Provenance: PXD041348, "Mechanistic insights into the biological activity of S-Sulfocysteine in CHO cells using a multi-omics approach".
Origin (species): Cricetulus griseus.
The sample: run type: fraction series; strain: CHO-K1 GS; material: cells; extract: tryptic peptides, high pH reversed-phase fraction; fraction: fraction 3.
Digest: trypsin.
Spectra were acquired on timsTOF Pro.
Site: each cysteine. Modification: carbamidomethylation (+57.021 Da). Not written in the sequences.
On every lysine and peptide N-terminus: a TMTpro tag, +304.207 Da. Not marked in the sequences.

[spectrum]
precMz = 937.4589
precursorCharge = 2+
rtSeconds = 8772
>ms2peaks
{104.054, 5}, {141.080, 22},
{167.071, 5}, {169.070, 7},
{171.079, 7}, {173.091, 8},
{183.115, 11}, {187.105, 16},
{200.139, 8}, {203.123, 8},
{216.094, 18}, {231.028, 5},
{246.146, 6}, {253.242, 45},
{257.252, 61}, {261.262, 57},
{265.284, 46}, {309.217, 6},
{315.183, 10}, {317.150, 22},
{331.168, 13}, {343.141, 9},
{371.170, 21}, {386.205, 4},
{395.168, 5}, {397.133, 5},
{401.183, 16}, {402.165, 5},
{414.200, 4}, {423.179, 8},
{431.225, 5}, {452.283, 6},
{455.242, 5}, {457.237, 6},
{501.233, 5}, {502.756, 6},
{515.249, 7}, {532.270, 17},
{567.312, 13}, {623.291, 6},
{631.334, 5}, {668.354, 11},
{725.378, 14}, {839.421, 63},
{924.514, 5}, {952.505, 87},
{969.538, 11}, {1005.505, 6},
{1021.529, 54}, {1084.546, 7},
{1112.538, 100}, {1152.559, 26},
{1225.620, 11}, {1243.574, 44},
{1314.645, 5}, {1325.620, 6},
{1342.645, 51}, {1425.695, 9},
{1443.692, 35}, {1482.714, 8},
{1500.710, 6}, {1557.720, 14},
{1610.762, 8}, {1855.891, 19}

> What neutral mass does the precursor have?
1872.903 Da, which is the difference m/z − 1.00728 multiplied by 2.

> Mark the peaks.
246.146 -> y2 +NL | 431.225 -> y5 +GGA | 532.270 -> y6 +T | 631.334 -> y7 +V | 452.283 -> b1 +F | 567.312 -> b2 +D | 668.354 -> b3 +T | 725.378 -> b4 +G | 839.421 -> b5 +N | 952.505 -> b6 +L | 1112.538 -> b7 +C | 1243.574 -> b8 +M | 1342.645 -> b9 +V | 1443.692 -> b10 +T | 1500.710 -> b11 +G | 1557.720 -> b12 +G | 414.200 -> y5-NH3 | 515.249 -> y6-NH3 | 1325.620 -> b9-NH3 | 1425.695 -> b10-H2O | 1482.714 -> b11-H2O | 1610.762 -> b13-H2O | 924.514 -> a6 | 1084.546 -> a7 | 1314.645 -> a9 | 386.205 -> int. TGNL | 104.054 -> imm M

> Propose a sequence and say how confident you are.
FDTGNLCMVTGGANL, 0.99

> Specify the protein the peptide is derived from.
Small ribosomal subunit protein eS4 (RPS4, P47961), residues 175 to 189 (other genes whose proteins hold it: 7).

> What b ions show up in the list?
b1, b2, b3, b4, b5, b6, b7, b8, b9, b10, b11 and b12.

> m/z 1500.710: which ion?
The peak at m/z 1500.710 is b11: the first 11 residues (FDTGNLCMVTG), charge 1+.

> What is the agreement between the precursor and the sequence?
The mass error is -0.1 ppm, as the calculated m/z is 937.4590.